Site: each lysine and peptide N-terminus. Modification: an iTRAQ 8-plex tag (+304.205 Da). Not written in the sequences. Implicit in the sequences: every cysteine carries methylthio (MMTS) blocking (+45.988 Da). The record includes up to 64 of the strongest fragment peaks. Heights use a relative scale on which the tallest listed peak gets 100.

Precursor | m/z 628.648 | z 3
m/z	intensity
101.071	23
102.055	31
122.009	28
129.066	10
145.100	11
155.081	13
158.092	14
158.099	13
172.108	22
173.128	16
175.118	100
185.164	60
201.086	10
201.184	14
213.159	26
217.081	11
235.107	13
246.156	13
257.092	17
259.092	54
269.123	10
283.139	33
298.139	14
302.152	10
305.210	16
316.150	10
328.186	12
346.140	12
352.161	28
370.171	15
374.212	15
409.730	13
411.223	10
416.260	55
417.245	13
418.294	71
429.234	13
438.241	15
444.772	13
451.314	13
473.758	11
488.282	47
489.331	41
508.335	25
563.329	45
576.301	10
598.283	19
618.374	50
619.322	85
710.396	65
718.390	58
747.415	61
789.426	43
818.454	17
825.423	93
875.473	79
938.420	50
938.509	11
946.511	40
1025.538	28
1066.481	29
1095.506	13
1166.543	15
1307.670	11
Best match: LAEEAGACAVMALER
Assignment confidence: moderate, 75%
Other candidates: IAEEAGACAVMALER [very weak, 20%]
The I/L forms fit the peaks equally well.
Precursor neutral mass: 1882.922 Da
Peak identities, taking the likeliest candidate:
- 175.12: y1
- 619.32: y5
- 875.47: b6
- 418.29: b1
- 747.42: b4
- 718.39: y6
- 259.09: int. EE
- 618.37: b3
- 938.42: y8
- 488.28: y4
- 789.43: y7
- 489.33: b2
- 946.51: b7
- 102.06: immonium E
- 1066.48: y10
- 101.07: int. AG-CO
- 818.45: b5
- 305.21: whole tag
- 1166.54: b9
- 158.09: y1-NH3
- 1095.51: b8
- 417.25: y3
- 302.15: int. AVM
- 201.09: int. AE
- 129.07: int. AG

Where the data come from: Sample species: Triticum aestivum. Flag leaf protein extracted in SDS buffer, chloroform/methanol precipitated, trypsin digested, reduced/alkylated (TCEP/MMTS), iTRAQ 8-plex labelled and pooled; high-pH C18 fractionation into 12 fractions; nanoLC C18 on Q Exactive HF, data-dependent MS/MS. Recorded for this sample: strain: near-isogenic line pair qDSI.4B.1-8; material: flag leaf; time: 7 days after anthesis; fraction: 8. The proteins were cleaved with trypsin. MS instrument: Q Exactive HF.